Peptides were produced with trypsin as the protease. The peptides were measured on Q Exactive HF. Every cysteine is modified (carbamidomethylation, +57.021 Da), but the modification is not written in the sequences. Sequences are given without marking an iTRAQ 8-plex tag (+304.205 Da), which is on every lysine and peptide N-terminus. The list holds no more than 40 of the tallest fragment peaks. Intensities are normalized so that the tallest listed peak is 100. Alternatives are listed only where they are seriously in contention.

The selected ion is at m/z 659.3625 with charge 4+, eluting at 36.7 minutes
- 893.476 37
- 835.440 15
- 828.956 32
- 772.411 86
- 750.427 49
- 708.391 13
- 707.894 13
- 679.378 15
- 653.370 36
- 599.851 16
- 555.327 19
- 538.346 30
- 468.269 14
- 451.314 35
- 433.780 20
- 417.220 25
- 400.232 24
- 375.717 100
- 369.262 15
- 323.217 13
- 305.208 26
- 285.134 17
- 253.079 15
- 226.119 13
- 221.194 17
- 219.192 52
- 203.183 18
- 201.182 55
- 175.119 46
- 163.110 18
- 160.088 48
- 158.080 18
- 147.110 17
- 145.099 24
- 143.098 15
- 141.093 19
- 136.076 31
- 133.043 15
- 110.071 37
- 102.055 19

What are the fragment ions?
y(1) at 451.314; y(2) at 538.346; y(3) at 653.370; y(4) at 750.427; y(4)²⁺ at 375.717; b(1)²⁺ at 369.262; b(2)²⁺ at 433.780; b(4)²⁺ at 555.327; b(6)²⁺ at 679.378; b(7)²⁺ at 707.894; b(8)²⁺ at 772.411; b(9)²⁺ at 828.956; b(10)²⁺ at 893.476; imm E at 102.055; b(7)²⁺ 13C at 708.391

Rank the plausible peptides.
KEQDTFGELEVPN[Deamidated]SK
Reliability: 98%

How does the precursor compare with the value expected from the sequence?
Referenced to the computed m/z of 659.3652, the error is -4.1 ppm.